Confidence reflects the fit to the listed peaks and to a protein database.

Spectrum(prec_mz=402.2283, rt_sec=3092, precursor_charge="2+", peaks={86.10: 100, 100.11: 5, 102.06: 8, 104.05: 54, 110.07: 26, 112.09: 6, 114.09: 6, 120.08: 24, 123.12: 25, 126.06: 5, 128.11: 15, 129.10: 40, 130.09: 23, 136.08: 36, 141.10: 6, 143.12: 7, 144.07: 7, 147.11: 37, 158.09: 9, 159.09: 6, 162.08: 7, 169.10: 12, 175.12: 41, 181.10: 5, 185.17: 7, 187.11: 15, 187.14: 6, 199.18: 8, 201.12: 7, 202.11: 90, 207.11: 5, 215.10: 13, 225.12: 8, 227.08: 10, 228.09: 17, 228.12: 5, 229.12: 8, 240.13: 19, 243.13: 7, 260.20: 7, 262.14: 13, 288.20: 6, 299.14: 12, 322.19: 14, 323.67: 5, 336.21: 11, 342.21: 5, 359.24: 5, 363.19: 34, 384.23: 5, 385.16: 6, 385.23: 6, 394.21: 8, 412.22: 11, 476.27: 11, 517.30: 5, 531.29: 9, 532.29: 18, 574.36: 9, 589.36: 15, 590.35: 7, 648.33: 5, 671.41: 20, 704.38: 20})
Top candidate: VDLITDK
Chance of being right: 0.99
Alternative assignments: none
Modified residues: none
Chemical formula: C35H62N8O13
Share of listed intensity explained: 32%
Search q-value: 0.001
Protein: Strictosidine synthase conserved region domain-containing protein (A0A8R2APC6)
Position in protein: 147-153
Species: Bombyx mori
Observed mass: 802.442 Da
Annotation: imm(L/I) (86.10) | y1-H2O (129.10) | y1-NH3 (130.09) | y1 (147.11) | a2 (187.11) | b2 (215.10) | y2 (262.14) | internal-DLI (342.21) | y3 (363.19) | y4 (476.27) | y5 (589.36) | y6 (704.38)

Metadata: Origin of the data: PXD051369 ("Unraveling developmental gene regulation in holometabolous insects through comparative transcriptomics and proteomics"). The sample originates from Bombyx mori. Sample details: material: whole animal; time: egg, freshly laid (white); stage: egg. Enzyme: trypsin. Instrument: Orbitrap Exploris 480, HCD.